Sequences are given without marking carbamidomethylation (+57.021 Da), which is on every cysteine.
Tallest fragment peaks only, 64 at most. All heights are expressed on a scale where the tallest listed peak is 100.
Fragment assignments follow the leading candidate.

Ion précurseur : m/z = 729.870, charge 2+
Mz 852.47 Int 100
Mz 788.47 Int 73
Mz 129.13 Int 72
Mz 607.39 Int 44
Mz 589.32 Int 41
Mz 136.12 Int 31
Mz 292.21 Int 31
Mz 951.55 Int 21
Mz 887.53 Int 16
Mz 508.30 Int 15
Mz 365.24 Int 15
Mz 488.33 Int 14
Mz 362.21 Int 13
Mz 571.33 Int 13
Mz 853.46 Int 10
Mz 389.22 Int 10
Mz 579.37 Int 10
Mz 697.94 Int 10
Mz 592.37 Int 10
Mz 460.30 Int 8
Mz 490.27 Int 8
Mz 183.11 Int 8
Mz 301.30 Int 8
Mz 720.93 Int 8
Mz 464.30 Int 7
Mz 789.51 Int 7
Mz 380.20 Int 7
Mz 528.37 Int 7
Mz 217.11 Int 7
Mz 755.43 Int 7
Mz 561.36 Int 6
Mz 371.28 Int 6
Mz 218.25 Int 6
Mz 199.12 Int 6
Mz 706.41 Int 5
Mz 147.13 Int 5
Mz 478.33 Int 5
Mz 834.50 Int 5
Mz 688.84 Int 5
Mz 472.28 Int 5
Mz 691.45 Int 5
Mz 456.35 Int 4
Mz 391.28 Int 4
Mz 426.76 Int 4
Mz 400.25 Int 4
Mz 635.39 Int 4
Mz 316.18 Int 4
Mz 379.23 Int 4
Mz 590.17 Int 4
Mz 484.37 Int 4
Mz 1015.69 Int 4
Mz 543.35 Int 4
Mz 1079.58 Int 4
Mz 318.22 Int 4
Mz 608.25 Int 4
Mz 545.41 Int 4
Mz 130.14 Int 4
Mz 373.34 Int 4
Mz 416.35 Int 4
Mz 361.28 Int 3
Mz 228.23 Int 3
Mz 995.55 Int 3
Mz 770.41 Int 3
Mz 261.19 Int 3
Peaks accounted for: 147.13 -> y1 +K; 365.24 -> y3 +M(ox)A; 464.30 -> y4 +V; 592.37 -> y6 +GA; 755.43 -> y7 +Y; 852.47 -> y8 +P; 426.76 -> y8++; 951.55 -> y9 +V; 1079.58 -> y10 +K; 217.11 -> b2 +ES; 380.20 -> b3 +Y; 508.30 -> b4 +K; 607.39 -> b5 +V; 995.55 -> b9; 129.13 -> y1-H2O; 834.50 -> y8-H2O; 199.12 -> b2-H2O; 362.21 -> b3-H2O; 490.27 -> b4-H2O; 589.32 -> b5-H2O; 579.37 -> a5; 720.93 -> parent-H2O++; 136.12 -> Imm-Y; 590.17 -> b5-H2O M+1; 608.25 -> b5 M+1; 853.46 -> y8 M+1
Peptide call: ESYKVPYGAVM(ox)AK, probability 99%
Theoretical neutral mass: 1457.7225 Da; Neutral mass: 1457.725 Da; Order not fixed by the main ion series: E1-S2, G8-A9, M11-A12

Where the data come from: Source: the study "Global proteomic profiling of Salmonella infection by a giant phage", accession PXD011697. Sample species: Salmonella phage SPN3US. Sample details: material: cells; medium: M9CA medium with glucose. Digestion was done with trypsin. Instrument of acquisition: Orbitrap Fusion Lumos. Low-resolution MS/MS; allow 0.5 m/z on fragment masses.